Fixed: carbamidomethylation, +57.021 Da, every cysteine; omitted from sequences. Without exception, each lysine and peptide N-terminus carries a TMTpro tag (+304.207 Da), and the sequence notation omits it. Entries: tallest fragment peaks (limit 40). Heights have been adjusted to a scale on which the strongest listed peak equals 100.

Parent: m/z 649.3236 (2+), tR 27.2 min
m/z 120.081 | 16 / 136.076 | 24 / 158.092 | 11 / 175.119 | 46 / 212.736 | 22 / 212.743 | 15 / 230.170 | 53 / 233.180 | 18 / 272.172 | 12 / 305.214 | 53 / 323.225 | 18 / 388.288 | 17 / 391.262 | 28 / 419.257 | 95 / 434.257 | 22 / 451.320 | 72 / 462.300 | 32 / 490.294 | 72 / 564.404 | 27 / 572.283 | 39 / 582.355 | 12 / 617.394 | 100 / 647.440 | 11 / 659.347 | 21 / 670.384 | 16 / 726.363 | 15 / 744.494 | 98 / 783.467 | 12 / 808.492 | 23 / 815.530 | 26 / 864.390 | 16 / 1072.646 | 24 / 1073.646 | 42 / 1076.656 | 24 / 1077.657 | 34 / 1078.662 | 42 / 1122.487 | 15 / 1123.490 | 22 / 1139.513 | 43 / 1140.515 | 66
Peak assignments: 175.119: y(1); 572.283: y(4); 864.390: y(6); 434.257: b(1); 726.363: b(3); 158.092: y(1)-NH3; 120.081: Imm-F; 136.076: Imm-Y; 305.214: tag ion
Possible identities:
- EYEYSFR: 90%
PTMs: only the fixed ones; Formula: C54[13C]7H85N11[15N]2O18; Monoisotopic mass: 1296.6311 Da; Precursor error: +1.2 ppm; Explained intensity: 18%; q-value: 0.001; Organism: Rattus norvegicus; Precursor neutral mass: 1296.633 Da; Order not shown by the fragments: Y2-E3, Y4-F6

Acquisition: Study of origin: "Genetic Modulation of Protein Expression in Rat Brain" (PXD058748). Source species: Rattus norvegicus. Sample details: material: whole brain. Digestion was done with trypsin. The mass spectrometer used was Orbitrap Fusion, with HCD as the fragmentation method.